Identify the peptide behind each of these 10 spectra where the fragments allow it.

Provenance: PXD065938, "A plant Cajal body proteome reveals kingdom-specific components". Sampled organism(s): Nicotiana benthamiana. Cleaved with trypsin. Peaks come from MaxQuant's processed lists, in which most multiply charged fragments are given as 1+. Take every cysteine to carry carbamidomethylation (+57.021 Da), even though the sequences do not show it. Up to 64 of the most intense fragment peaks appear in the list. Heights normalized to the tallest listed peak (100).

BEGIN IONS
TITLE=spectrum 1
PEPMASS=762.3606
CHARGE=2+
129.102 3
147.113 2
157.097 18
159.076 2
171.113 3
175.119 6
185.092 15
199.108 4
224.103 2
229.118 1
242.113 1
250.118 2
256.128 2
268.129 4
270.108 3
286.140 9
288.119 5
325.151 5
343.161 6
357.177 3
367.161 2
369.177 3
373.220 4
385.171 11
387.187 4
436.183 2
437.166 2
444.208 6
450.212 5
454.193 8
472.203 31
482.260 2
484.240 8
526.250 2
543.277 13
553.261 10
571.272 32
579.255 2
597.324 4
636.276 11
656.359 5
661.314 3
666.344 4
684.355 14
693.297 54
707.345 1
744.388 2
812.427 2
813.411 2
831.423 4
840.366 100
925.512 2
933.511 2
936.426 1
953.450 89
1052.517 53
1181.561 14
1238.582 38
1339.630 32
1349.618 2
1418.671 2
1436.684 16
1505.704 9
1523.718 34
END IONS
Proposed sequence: no peptide assigned

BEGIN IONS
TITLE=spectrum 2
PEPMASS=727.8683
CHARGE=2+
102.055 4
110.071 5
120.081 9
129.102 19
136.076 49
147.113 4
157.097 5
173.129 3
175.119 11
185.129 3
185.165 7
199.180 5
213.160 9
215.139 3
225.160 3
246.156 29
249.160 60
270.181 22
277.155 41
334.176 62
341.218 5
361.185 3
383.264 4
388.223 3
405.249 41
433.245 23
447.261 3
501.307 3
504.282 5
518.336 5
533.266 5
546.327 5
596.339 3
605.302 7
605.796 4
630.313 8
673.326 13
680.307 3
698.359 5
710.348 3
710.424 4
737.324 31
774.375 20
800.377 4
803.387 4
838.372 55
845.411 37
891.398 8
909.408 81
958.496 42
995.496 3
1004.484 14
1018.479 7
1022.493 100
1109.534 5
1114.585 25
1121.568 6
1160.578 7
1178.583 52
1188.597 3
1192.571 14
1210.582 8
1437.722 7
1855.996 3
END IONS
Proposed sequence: LYGVCGCVGSVRK (0.50); something else (0.50)
Labelled peaks: y1 +K 147.113, y5 546.327, y9 1022.493, y10 +V 1121.568, y11 +G 1178.583, b2 +LY 277.155, b3 +G 334.176, b4 +V 433.245, b8 909.408, y1-H2O 129.102, y9-H2O 1004.484, y11-H2O 1160.578, b8-H2O 891.398, a2 249.160, a4 405.249, GV internal 157.097, Imm-Y 136.076

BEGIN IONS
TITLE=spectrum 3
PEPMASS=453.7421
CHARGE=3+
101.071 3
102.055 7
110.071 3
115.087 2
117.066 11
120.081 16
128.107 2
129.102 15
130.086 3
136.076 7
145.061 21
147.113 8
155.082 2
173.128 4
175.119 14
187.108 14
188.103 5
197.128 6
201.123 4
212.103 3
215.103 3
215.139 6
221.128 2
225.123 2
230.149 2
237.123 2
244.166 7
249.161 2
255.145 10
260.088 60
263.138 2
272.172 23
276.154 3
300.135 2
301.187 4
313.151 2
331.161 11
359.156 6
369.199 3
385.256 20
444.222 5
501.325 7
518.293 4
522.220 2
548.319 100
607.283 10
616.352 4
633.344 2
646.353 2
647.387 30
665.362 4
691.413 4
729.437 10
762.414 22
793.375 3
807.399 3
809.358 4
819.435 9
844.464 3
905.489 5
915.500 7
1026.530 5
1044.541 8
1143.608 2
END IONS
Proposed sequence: no peptide assigned

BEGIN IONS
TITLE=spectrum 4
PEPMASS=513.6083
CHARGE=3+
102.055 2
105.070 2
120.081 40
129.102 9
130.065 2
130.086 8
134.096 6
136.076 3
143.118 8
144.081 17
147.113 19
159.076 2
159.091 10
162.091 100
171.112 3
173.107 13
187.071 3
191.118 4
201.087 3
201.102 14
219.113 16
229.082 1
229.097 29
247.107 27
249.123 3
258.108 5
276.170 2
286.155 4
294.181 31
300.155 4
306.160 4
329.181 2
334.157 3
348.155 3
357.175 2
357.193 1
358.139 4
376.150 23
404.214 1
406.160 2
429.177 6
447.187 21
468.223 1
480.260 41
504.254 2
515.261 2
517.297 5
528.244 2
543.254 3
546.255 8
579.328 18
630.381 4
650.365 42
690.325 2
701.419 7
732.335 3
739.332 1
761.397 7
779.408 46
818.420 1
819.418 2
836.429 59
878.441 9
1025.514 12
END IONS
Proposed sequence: unidentified

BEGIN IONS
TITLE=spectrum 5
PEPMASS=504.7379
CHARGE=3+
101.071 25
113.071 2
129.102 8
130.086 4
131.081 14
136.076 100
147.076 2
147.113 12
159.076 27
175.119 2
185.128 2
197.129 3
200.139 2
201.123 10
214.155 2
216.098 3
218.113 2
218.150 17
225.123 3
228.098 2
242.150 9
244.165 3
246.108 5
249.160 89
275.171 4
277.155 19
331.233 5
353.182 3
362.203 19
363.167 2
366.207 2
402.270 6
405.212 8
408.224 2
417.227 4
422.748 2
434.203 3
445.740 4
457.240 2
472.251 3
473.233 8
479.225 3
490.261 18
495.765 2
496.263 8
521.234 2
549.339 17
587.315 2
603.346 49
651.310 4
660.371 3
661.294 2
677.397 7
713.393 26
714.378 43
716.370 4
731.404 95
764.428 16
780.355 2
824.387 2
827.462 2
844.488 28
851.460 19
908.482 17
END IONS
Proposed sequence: no peptide assigned

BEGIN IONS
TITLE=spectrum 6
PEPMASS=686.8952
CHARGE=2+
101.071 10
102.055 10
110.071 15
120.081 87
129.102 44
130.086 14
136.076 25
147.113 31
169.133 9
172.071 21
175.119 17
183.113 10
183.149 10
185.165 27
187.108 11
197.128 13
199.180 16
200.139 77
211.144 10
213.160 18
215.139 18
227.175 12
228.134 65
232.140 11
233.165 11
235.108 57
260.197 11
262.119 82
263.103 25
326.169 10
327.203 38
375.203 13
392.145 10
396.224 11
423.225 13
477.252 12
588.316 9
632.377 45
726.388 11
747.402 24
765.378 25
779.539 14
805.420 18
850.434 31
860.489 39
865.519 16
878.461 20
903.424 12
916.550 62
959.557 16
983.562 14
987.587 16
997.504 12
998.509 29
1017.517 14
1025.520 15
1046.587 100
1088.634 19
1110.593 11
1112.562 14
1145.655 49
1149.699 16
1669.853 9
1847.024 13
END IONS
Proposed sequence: GNLTAPVLFALEK (0.80); something else (0.20)
Labelled peaks: y1 +K 147.113, y8 916.550, y9 +A 987.587, y10 +T 1088.634, b2 +GN 172.071, y1-H2O 129.102, y1-NH3 130.086, Imm-E 102.055, Imm-F 120.081

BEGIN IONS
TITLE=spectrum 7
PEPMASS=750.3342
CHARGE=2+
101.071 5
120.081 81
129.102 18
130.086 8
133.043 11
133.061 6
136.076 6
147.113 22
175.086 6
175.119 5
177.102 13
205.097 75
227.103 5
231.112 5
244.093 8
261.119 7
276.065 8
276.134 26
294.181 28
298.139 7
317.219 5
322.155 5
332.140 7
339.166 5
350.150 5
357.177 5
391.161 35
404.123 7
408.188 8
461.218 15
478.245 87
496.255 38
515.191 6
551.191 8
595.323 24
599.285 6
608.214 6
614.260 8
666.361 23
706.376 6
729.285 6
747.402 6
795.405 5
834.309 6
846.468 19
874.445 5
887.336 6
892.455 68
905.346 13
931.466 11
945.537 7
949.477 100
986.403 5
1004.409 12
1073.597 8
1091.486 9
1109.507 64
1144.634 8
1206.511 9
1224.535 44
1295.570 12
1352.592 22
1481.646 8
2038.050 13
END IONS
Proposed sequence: no peptide assigned

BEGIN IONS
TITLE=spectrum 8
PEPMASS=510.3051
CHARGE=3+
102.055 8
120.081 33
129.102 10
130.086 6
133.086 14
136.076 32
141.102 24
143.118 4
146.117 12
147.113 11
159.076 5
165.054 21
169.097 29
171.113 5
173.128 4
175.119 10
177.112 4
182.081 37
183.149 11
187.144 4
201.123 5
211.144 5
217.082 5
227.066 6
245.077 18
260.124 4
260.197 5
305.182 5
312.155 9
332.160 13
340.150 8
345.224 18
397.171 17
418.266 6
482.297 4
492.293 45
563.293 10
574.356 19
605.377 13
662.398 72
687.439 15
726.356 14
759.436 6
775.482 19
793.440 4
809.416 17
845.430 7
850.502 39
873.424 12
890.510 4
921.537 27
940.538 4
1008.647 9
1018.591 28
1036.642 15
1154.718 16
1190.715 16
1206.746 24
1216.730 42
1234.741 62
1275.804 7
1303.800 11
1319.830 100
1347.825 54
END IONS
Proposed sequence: no peptide assigned

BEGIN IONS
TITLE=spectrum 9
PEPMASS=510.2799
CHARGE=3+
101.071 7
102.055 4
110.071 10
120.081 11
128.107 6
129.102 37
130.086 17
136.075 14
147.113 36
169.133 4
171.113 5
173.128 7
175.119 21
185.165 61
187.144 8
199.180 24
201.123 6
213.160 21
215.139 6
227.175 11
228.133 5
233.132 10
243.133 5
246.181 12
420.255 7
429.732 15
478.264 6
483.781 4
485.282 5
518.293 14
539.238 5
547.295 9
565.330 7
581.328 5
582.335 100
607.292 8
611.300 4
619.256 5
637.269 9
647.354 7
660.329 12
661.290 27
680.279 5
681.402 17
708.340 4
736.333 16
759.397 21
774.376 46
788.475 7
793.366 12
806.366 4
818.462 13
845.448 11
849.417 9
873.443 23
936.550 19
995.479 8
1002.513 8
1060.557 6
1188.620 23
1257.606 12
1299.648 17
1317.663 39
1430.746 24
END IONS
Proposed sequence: no confident match

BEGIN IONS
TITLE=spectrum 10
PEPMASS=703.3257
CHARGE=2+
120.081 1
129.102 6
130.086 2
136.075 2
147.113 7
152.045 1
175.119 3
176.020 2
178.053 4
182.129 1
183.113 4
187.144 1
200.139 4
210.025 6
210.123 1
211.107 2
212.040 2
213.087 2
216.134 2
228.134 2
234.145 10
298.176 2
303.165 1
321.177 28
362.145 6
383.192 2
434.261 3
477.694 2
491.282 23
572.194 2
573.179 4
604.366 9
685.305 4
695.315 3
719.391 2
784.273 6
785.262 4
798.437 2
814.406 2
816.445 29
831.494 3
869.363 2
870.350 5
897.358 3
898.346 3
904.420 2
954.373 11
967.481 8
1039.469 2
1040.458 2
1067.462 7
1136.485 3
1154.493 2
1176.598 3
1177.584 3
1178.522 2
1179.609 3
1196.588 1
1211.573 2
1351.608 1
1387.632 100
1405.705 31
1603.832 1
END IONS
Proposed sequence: no confident match